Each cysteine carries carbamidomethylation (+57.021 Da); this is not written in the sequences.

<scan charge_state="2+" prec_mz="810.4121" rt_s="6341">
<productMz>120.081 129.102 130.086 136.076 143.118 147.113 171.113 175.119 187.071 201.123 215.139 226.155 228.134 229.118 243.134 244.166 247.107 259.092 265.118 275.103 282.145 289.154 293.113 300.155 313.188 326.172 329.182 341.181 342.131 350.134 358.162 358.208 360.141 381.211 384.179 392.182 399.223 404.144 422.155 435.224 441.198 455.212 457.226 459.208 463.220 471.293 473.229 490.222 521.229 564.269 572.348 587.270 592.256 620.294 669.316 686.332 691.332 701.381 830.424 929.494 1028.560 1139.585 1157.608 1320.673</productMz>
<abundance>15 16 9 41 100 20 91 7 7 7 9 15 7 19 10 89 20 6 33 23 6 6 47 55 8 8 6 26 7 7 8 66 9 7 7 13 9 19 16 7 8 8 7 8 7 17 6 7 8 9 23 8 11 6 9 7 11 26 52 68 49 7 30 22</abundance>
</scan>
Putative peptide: GLEYEVVEETLNPK (confident)
Mods: none
Formula: C72H114N16O26
Precursor mass error: +0.4 ppm
Cleavages seen: 11 of 13
Neutral mass: 1618.810 Da
Peak identities: 129.102 y1-H2O; 130.086 y1-NH3; 136.076 immonium Y; 143.118 a2; 147.113 y1; 171.113 b2; 201.123 EV-CO internal; 215.139 TL internal; 226.155 y2-H2O; 228.134 LN internal; 229.118 EV internal; 243.134 LE internal; 244.166 y2; 259.092 EE internal; 265.118 EY-CO internal; 275.103 EY-H2O internal; 282.145 b3-H2O; 293.113 EY internal; 300.155 b3; 329.182 TLN internal; 341.181 y3-NH3; 342.131 EET-H2O internal; 358.162 VEE internal; 358.208 y3; 360.141 EET internal; 392.182 YEV internal; 404.144 EYE-H2O internal; 422.155 EYE internal; 435.224 a4; 459.208 VEET internal; 463.220 b4; 471.293 y4; 564.269 a5; 592.256 b5; 691.332 b6; 701.381 y6; 830.424 y7; 929.494 y8; 1028.560 y9; 1139.585 y10-H2O; 1157.608 y10; 1320.673 y11

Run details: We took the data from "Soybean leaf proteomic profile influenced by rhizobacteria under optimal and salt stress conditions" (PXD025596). Organism(s): Glycine max. Sample details: material: leaf; setting: growth chamber, vermiculite; time: 28 days after planting. Proteins were digested with trypsin. Which instrument? Q Exactive HF.